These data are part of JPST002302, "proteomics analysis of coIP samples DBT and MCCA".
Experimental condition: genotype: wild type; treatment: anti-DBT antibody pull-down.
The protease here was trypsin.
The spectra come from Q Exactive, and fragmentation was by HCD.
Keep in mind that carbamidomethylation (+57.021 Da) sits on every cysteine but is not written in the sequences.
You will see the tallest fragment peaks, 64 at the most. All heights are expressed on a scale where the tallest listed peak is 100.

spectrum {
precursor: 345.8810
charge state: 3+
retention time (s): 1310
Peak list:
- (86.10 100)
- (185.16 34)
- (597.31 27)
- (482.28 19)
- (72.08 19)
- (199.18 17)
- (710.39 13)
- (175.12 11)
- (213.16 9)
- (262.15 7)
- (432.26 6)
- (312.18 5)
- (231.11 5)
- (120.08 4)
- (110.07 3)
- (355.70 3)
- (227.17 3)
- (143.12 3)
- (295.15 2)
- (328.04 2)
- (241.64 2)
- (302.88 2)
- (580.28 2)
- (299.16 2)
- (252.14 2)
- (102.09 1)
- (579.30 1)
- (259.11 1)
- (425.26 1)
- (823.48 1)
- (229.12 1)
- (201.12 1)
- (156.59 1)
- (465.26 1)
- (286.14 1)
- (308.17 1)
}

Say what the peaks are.
imm. V 72.08 | imm. L/I 86.10 | imm. H 110.07 | y2^2+ 156.59 | y1 175.12 | a2 185.16 | internal-LL-CO 199.18 | internal-LD-CO 201.12 | b2 213.16 | internal-LL 227.17 | internal-LD 229.12 | y4^2+ 241.64 | internal-LDG 286.14 | y2-NH3 295.15 | y5^2+ 299.16 | internal-GIH 308.17 | y2 312.18 | y6^2+ 355.70 | y3 425.26 | y4-NH3 465.26 | y4 482.28 | y5-H2O 579.30 | y5-NH3 580.28 | y5 597.31 | y6 710.39 | y7 823.48

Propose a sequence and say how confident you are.
LVLLDGIHR (firm)

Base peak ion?
The peak at m/z 86.10 comes from imm. L/I, that is, the immonium ion of leucine or isoleucine.

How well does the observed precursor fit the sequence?
Referenced to the computed m/z of 345.8818, the error is -2.4 ppm.

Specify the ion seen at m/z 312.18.
Peak m/z 312.18 -> y2: the last 2 residues (HR), charge 1+.